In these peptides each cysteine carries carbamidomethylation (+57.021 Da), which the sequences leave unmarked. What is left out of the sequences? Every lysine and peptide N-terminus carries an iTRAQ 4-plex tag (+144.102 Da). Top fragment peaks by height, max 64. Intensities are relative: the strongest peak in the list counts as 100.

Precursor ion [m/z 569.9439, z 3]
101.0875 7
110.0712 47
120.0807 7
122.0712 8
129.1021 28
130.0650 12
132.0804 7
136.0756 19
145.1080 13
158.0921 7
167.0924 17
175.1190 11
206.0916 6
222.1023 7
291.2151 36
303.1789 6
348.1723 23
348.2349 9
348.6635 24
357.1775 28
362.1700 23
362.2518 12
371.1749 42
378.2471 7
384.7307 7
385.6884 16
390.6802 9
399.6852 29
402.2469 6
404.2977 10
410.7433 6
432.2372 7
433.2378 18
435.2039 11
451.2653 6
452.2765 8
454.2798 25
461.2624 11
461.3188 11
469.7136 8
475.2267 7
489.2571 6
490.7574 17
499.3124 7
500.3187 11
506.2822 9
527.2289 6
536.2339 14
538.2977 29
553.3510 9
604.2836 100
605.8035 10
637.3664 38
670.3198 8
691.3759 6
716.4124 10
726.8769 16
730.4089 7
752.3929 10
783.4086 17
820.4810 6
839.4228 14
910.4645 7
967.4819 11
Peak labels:
- y1 +R, 175.12
- y3 +LY, 451.27
- y4 +S, 538.30
- y5 +V, 637.37
- y6 +D, 752.39
- y7 +S, 839.42
- y8 +A, 910.46
- y9 +G, 967.48
- b2 +GT, 303.18
- b3 +W, 489.26
- b4 +D, 604.28
- b5++ +H, 371.17
- b6++ +G, 399.69
- b7++ +A, 435.20
- b9++ +SD, 536.23
- y1-NH3, 158.09
- b5-H2O++, 362.17
- b6-H2O++, 390.68
- b8-H2O++, 469.71
- b9-H2O++, 527.23
- a3, 461.26
- imm(H), 110.07
- imm(Y), 136.08
- intact tag, 145.11
Top candidate: GTWDHGASDVSLYR
Estimated confidence: secure
Modifications: only the fixed ones
Monoisotopic mass: 1706.8134 Da
Intensity explained: 49%
Bond coverage: 11 of 13
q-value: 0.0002
From protein: Collagen alpha-1(XII) chain (COL12A1, Q99715)
Location: 1673-1686
Protein's organism: Homo sapiens
Order taken from the database: G1-T2, L12-Y13

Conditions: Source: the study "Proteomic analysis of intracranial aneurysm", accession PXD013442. This one is from Homo sapiens. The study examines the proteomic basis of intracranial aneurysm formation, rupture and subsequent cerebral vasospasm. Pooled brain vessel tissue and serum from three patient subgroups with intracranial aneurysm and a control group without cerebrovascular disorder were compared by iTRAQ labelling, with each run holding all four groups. Experimental condition: material: brain vessel tissue; groups in itraq mix: control and three intracranial aneurysm subgroups (pooled). The proteins underwent trypsin digestion. Mass spectrometer LTQ Orbitrap, fragmentation HCD.